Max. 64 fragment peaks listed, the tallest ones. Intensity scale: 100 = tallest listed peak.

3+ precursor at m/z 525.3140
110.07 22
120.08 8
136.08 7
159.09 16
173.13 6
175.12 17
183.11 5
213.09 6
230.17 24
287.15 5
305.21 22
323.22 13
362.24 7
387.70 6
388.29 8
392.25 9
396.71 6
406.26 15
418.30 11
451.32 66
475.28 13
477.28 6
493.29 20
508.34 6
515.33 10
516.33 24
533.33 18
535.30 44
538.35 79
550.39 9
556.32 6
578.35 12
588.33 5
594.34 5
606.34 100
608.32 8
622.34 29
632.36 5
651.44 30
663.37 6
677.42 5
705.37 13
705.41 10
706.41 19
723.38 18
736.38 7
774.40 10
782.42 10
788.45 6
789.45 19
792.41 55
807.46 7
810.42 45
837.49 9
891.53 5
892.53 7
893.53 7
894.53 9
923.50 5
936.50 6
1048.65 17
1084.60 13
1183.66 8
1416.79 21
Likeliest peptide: [TMTpro]-STETSIISK[TMTpro]
Estimated probability: 0.99
Modified residues: a TMTpro tag on the N-terminus and a TMTpro tag on K9; Calculated mass: 1572.9220 Da; Precursor error: -1.1 ppm; Share of listed intensity explained: 40%; Bond coverage: 8 of 8; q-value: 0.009; From protein: Transcriptional regulator ATRX (Atrx, Q61687); Observed mass: 1572.920 Da; Order not fixed by the main ion series: none
Peak labels:
110.07 22 ?
120.08 8 ?
136.08 7 ?
159.09 16 ?
173.13 6 ?
175.12 17 ?
183.11 5 ?
213.09 6 ?
230.17 24 ?
287.15 5 ?
305.21 22 intact tag
323.22 13 ?
362.24 7 ?
387.70 6 ?
388.29 8 ?
392.25 9 b1
396.71 6 ?
406.26 15 ?
418.30 11 ?
451.32 66 y1
475.28 13 b2-H2O
477.28 6 ?
493.29 20 b2
508.34 6 ?
515.33 10 ?
516.33 24 ?
533.33 18 ?
535.30 44 ?
538.35 79 y2
550.39 9 ?
556.32 6 ?
578.35 12 ?
588.33 5 ?
594.34 5 a3
606.34 100 ?
608.32 8 ?
622.34 29 b3
632.36 5 ?
651.44 30 y3
663.37 6 ?
677.42 5 ?
705.37 13 b4-H2O
705.41 10 ?
706.41 19 ?
723.38 18 b4
736.38 7 ?
774.40 10 ?
782.42 10 a5
788.45 6 ?
789.45 19 ?
792.41 55 b5-H2O
807.46 7 ?
810.42 45 b5
837.49 9 ?
891.53 5 ?
892.53 7 ?
893.53 7 ?
894.53 9 ?
923.50 5 b6
936.50 6 ?
1048.65 17 ?
1084.60 13 ?
1183.66 8 ?
1416.79 21 ?

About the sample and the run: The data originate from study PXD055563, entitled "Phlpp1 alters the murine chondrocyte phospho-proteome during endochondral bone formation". The sample was sourced from Mus musculus. The sample: material: chondrocytes; extract: total protein (unenriched); fraction: 06. Digest: trypsin. The instrument used was Orbitrap Fusion Lumos.